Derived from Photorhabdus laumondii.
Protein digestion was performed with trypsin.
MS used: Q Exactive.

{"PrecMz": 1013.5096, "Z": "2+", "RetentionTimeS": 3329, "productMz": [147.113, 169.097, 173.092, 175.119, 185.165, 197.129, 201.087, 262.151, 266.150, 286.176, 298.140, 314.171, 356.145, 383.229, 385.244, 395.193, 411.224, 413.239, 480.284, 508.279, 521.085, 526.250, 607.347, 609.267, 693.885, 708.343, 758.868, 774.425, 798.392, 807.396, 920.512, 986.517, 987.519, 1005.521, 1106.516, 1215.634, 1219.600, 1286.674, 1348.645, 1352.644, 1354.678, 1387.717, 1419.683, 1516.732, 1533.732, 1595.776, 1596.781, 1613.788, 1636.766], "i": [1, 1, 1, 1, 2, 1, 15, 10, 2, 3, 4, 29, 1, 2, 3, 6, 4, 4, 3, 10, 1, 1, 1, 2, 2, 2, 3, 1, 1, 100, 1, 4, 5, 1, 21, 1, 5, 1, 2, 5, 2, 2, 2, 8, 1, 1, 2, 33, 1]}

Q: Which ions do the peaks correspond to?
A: y1+ 175.119 | y2+ 262.151 | y5+ 609.267 | y6+ 708.343 | y10+ 1106.516 | y12+ 1348.645 | y13+ 1419.683 | y14+ 1516.732 | y14++ 758.868 | y15+ 1613.788 | b2+ 201.087 | b3+ 314.171 | b4+ 413.239 | b6+ 607.347 | b9+ 920.512 | y15-H2O+ 1595.776 | y15-H2O++ 798.392 | a2+ 173.092 | a3+ 286.176 | a4+ 385.244 | internal-PA 169.097 | internal-VP 197.129 | internal-PPA 266.150 | internal-PAE 298.140 | internal-PPAE 395.193 | internal-PAEI 411.224 | internal-PPAEI 508.279 | y15-H2O+ iso1 1596.781

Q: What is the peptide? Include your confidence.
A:
#1 AEIVPPAEIPSDVVTMN[+0.9840]SR (95%)

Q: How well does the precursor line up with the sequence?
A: Calc. m/z 1013.5117, error -2.1 ppm.

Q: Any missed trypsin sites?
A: None present.

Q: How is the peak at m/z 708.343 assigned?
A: m/z: 708.343 | Ion: y6+ | Description: the last 6 residues (VTMNSR), charge 1+